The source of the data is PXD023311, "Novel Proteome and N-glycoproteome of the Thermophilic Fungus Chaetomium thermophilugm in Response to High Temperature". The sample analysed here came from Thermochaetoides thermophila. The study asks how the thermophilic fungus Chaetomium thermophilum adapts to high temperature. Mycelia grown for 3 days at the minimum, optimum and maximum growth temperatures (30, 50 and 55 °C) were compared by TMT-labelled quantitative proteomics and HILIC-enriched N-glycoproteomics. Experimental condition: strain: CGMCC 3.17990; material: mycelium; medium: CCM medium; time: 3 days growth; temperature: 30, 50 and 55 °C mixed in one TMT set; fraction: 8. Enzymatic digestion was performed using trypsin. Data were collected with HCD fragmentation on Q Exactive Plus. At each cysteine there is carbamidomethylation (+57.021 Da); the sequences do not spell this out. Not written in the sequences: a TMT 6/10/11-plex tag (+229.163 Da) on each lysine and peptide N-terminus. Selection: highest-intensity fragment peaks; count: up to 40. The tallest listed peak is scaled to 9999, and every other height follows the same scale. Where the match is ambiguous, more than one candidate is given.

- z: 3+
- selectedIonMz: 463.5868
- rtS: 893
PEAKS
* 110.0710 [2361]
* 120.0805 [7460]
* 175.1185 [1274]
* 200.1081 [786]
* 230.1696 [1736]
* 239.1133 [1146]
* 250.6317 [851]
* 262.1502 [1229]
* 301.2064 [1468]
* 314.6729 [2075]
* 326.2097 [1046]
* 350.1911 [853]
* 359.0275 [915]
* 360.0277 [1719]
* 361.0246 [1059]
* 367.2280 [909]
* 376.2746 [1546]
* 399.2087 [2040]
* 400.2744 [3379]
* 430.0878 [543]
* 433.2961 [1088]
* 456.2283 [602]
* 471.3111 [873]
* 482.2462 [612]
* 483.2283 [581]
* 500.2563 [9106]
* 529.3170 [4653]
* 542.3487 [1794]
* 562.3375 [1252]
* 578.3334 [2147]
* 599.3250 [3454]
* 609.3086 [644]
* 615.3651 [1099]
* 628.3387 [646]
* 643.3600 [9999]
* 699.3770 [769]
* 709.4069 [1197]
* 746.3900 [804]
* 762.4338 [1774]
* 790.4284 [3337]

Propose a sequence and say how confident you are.
AVENFVTHSR (confidence 0.99)

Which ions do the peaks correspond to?
643.3600 = b4, 500.2563 = y4, 120.0805 = F immonium, 529.3170 = b3, 599.3250 = y5, 400.2744 = b2, 790.4284 = b5, 110.0710 = H immonium, 399.2087 = y3, 762.4338 = a5, 230.1696 = cleaved tag, 301.2064 = b1, 175.1185 = y1, 262.1502 = y2, 239.1133 = TH internal, 615.3651 = a4, 250.6317 = y4++, 746.3900 = y6, 200.1081 = y3++, 482.2462 = y4-H2O, 483.2283 = y4-NH3

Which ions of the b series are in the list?
b1, b2, b3, b4 and b5.

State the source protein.
Peptidyl-prolyl cis-trans isomerase-like 1 (CTHT_0059490, G0SES0, Chaetomium thermophilum), residues 501 to 510.